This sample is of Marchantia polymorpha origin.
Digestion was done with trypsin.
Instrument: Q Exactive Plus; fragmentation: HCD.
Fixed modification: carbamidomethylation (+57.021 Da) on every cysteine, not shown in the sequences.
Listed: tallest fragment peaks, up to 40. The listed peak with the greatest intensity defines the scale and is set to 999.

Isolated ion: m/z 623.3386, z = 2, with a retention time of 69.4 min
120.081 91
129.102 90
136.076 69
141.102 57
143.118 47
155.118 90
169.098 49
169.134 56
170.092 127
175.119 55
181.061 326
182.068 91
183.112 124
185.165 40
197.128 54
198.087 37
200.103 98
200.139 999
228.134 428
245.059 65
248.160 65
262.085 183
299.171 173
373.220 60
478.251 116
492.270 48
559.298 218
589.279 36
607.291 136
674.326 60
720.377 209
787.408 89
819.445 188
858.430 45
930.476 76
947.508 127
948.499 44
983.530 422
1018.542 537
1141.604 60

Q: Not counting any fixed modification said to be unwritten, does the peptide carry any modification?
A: No reportable modification.

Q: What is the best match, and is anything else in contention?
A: NIAQVIETETK
Match confidence: 99%
Runners-up: -

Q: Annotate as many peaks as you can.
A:
248.160: y2
478.251: y4
607.291: y5
720.377: y6
819.445: y7
947.508: y8
1018.542: y9
228.134: b2
299.171: b3
129.102: y1-H2O
589.279: y5-H2O
930.476: y8-NH3
200.139: a2
200.103: internal-AQ
Looks chimeric with: NM(ox)PVIDWPTR/2 at m/z 622.81, with y1 175.119, b2 262.085, y3 373.220, y4 559.298, y5 674.326, y6 787.408, y8 983.530